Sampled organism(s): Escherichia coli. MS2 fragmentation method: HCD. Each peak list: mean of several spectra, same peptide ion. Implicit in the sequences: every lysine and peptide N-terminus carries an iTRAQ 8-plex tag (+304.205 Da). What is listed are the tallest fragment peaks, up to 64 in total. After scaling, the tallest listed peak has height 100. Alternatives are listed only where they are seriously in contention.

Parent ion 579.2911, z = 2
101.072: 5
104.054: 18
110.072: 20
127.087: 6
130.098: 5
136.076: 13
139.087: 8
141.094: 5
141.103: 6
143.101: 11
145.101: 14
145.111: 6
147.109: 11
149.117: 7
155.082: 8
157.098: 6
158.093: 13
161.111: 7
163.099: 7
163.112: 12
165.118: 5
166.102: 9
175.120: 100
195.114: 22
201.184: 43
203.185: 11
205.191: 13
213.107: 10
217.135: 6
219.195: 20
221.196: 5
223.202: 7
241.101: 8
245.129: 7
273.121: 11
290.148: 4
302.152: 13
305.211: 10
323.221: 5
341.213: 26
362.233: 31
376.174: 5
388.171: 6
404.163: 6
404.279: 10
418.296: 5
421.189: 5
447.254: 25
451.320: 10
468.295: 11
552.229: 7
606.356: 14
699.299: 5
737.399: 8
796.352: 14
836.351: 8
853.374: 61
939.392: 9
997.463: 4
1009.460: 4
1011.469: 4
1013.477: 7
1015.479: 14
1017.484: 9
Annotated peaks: 104.05 M immonium, 158.09 y1-17, 175.12 y1, 273.12 y2-17, 290.15 y2, 305.21 tag ion, 362.23 b1, 376.17 internal PFM, 404.16 y3-17, 421.19 y3, 552.23 y4, 606.36 b3, 699.30 y5, 737.40 b4, 796.35 y6
Putative peptide: GPFMMDR, confident
PTMs: only the fixed ones
Formula: C43[13C]7H80N13[15N]O13S2
Monoisotopic mass: 1156.5676 Da
Backbone bonds with an ion: 6 of 6